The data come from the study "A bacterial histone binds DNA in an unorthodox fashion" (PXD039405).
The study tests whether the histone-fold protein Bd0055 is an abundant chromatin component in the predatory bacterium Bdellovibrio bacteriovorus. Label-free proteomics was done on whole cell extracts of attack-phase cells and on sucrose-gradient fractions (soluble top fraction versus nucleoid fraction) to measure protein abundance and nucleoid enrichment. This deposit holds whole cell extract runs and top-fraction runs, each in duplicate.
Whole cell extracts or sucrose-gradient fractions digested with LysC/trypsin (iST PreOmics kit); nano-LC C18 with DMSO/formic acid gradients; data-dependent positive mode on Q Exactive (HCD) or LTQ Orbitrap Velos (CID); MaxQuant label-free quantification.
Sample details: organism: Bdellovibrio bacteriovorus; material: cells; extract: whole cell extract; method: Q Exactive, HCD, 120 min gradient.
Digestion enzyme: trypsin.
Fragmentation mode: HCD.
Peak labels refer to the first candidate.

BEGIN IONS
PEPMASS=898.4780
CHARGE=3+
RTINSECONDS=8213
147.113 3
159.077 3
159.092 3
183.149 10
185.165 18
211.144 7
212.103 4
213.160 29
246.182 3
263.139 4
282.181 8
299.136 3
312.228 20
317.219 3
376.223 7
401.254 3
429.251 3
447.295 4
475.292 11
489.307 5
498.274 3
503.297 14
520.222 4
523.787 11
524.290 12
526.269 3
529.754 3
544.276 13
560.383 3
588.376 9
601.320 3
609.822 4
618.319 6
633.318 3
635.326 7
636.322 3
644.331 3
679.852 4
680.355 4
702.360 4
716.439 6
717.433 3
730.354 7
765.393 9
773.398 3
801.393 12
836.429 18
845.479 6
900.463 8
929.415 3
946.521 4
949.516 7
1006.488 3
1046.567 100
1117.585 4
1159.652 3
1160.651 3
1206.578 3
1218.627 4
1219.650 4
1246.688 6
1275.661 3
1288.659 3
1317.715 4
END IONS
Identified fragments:
* 147.11 = y1
* 159.08 = int(TG)
* 159.09 = immonium W
* 183.15 = int(IP-CO)
* 185.17 = a2
* 211.14 = int(IP)
* 213.16 = b2
* 246.18 = y2
* 263.14 = int(VY)
* 282.18 = int(PLA)
* 312.23 = b3
* 317.22 = y3
* 376.22 = int(IVY)
* 429.25 = int(PLAF)
* 447.30 = a4
* 475.29 = b4
* 489.31 = int(IVYL)
* 503.30 = y4
* 520.22 = int(AFDW)
* 523.79 = y9²⁺
* 524.29 = y9²⁺ 13C
* 544.28 = int(PLAFD)
* 560.38 = a5
* 588.38 = b5
* 618.32 = y5
* 716.44 = b6
* 730.35 = int(PLAFDW)
* 765.39 = y6
* 836.43 = y7
* 845.48 = b7
* 946.52 = b8
* 949.52 = y8
* 1046.57 = y9
* 1117.59 = b10
* 1159.65 = y10
* 1160.65 = y10 13C
* 1218.63 = b11
* 1246.69 = y11
* 1288.66 = b12-NH3
* 1317.72 = y12
Candidate sequences:
1. VIVYLQETGNTSAASIPLAFDWAVK - very high, 99%
Molecular formula: C125H193N29O37; Calculated mass: 2692.4112 Da; Precursor error: +0.4 ppm; Matched intensity: 81%; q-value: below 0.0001; Species: Bdellovibrio bacteriovorus; Order taken from the database: V1-I2, G9-N10, S12-A13